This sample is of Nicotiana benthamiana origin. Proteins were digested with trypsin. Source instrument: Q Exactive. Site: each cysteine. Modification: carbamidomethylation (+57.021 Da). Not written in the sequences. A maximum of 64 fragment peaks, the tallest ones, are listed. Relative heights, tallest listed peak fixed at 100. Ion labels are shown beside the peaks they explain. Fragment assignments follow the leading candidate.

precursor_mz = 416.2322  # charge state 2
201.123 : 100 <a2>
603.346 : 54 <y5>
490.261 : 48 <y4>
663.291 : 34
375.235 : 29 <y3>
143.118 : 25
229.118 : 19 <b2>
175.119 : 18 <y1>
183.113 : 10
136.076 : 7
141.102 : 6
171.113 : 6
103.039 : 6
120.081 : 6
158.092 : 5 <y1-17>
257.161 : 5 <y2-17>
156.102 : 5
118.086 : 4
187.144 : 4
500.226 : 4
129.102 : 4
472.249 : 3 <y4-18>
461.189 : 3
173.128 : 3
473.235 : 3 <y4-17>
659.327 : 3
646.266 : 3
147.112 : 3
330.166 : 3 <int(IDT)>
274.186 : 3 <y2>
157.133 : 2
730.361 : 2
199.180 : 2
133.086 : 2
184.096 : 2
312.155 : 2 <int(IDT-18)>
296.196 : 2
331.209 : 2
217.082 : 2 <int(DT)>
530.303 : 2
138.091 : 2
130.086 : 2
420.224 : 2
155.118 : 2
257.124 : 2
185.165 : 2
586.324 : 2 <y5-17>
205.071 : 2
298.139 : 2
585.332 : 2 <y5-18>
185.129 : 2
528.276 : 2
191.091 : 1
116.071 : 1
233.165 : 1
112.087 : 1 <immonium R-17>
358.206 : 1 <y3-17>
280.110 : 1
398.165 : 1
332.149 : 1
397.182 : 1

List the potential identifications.
DLIDTVR (95%)

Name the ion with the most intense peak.
The m/z 201.123 peak is a2, meaning the first 2 residues (DL), charge 1+, minus CO.

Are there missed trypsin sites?
Missed cleavages: none.

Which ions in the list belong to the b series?
b2.

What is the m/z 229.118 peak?
m/z 229.118 represents b2, namely the first 2 residues (DL), charge 1+.